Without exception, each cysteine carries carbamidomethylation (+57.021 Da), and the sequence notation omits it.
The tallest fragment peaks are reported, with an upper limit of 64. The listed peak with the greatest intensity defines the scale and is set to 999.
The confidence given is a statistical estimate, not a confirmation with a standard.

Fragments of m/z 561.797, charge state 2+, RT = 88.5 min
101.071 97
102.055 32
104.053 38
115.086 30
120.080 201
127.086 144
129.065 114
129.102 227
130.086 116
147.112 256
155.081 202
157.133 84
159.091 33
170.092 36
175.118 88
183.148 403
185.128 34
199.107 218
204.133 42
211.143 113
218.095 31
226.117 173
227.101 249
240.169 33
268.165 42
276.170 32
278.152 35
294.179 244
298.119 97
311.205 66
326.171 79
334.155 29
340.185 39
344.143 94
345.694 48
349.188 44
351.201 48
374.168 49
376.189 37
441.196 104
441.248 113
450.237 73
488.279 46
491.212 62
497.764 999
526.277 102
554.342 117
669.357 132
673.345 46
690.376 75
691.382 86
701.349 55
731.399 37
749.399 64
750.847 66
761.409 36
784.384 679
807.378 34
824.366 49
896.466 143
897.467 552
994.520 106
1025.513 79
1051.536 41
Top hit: AGPLDDLFFK
Chance of being right: 0.99
Explained intensity: 70%; Cleavages seen: 8 of 9; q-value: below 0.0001; From protein: Beta-carotene isomerase D27-like C-terminal domain-containing protein (AXG93_4170s1220, A0A176VMZ5); Taxon: Marchantia polymorpha; Measured neutral mass: 1121.579 Da; Residues whose order the peaks leave open: D6-L7
What each peak is: 101.071 (a2), 120.080 (imm. F), 127.086 (internal GP-CO), 129.065 (b2), 129.102 (y1-H2O), 130.086 (y1-NH3), 147.112 (y1), 155.081 (internal GP), 183.148 (internal PL-CO), 211.143 (internal PL), 226.117 (b3), 268.165 (internal GPL), 276.170 (y2-H2O), 294.179 (y2), 326.171 (internal PLD), 344.143 (internal LDD), 441.196 (internal PLDD), 441.248 (y3), 491.212 (internal DDLF), 497.764 (y8^2), 526.277 (y9^2), 669.357 (y5), 701.349 (internal PLDDLF), 784.384 (y6), 897.467 (y7), 994.520 (y8), 1051.536 (y9)

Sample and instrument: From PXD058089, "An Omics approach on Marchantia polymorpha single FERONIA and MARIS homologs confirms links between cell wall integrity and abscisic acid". The analysed material came from Marchantia polymorpha. The sample: run type: fraction series; material: thallus with rhizoids; pooled conditions: Tak-1, Tak-2, Mpfer-1, Mpmri-1; extract: strong cation exchange fractionation; fraction: SCX fraction 8. The digestion used trypsin. Note that the data were acquired on Q Exactive Plus with HCD fragmentation.